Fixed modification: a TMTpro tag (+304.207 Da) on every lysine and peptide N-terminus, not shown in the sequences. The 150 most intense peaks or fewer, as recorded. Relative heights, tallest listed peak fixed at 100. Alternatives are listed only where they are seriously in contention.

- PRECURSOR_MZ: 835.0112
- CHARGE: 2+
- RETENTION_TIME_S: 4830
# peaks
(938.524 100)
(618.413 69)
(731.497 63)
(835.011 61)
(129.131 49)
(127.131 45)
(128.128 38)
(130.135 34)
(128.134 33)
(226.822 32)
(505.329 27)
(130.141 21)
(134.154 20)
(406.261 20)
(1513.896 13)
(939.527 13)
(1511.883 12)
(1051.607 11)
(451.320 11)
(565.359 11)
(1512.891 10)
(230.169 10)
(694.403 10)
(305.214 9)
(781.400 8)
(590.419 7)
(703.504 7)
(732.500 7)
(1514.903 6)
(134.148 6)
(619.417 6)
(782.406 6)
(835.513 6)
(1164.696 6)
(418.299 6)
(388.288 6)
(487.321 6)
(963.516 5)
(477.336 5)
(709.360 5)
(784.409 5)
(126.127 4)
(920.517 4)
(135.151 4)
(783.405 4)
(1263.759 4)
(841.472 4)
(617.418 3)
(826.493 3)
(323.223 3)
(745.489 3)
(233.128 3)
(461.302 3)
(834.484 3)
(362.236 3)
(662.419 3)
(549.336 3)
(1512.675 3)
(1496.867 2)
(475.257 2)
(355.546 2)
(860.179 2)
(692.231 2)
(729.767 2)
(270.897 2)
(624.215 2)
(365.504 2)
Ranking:
* TVLIPFENK (almost certain)
PTMs: only the fixed ones
Molecular formula: C66[13C]14H131N13[15N]4O20
Precursor error: -1.7 ppm
Bond coverage: 8 of 8
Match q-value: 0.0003
Measured neutral mass: 1668.008 Da
Matched peaks:
938.524	y5
618.413	b3
731.497	b4
835.011	precursor++
129.131	tag reporter
127.131	tag reporter
128.128	tag reporter
130.135	tag reporter
128.134	tag reporter
505.329	b2
130.141	tag reporter
134.154	tag reporter
406.261	b1
939.527	y5 isotope
1051.607	y6
451.320	y1
565.359	y2
694.403	y3
305.214	tag ion
590.419	a3
703.504	a4
732.500	b4 isotope
134.148	tag reporter
619.417	b3 isotope
835.513	precursor++ isotope
1164.696	y7
487.321	b2-H2O
477.336	a2
126.127	tag reporter
920.517	y5-H2O
135.151	tag reporter
1263.759	y8
841.472	y4
826.493	precursor-NH3++

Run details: The peptides result from digestion with trypsin. MS/MS acquired on Orbitrap Fusion Lumos.